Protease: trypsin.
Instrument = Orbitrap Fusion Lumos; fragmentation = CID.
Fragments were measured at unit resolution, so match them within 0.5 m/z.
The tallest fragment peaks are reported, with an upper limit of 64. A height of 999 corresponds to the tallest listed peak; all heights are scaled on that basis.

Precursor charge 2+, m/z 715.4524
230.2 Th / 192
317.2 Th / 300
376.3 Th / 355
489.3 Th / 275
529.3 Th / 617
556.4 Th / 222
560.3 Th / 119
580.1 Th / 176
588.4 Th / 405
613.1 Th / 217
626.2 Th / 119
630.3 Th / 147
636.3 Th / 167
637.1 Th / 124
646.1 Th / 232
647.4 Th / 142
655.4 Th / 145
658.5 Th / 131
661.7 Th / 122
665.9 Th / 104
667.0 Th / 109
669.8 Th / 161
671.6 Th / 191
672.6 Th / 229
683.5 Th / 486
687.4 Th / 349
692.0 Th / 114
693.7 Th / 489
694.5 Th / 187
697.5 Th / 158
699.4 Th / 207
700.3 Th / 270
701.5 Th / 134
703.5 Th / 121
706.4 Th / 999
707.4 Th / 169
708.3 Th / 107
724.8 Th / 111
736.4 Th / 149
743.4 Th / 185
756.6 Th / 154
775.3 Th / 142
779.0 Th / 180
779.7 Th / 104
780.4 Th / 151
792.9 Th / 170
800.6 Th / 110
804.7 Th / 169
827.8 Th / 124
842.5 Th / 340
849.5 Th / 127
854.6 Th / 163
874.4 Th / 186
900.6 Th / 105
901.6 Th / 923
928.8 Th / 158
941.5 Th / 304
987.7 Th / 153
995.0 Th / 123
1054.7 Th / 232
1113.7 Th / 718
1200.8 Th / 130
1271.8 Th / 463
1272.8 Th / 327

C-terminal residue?
K, lysine.

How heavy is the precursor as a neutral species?
Result 1428.890 Da; calc: (m/z − 1.00728) × 2.

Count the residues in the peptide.
9 residues long.

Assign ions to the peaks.
376.3 is y1, 489.3 is y2, 588.4 is y3, 687.4 is y4, 800.6 is y5, 901.6 is y6, 1113.7 is y8, 317.2 is b1, 529.3 is b3, 630.3 is b4, 743.4 is b5, 842.5 is b6, 941.5 is b7, 1054.7 is b8, 706.4 is p-H2O(2+)

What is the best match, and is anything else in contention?
(tmt)-SPDTLVVLK(tmt) (confidence 99%)

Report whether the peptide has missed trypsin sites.
The peptide contains none.

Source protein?
NXPE family member 4 (Nxpe4, Q5XI89), residues 463 to 471.

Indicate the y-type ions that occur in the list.
y1, y2, y3, y4, y5, y6 and y8.

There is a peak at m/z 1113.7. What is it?
Ion y8 is the peak at m/z 1113.7: the last 8 residues (PDTLVVLK), charge 1+.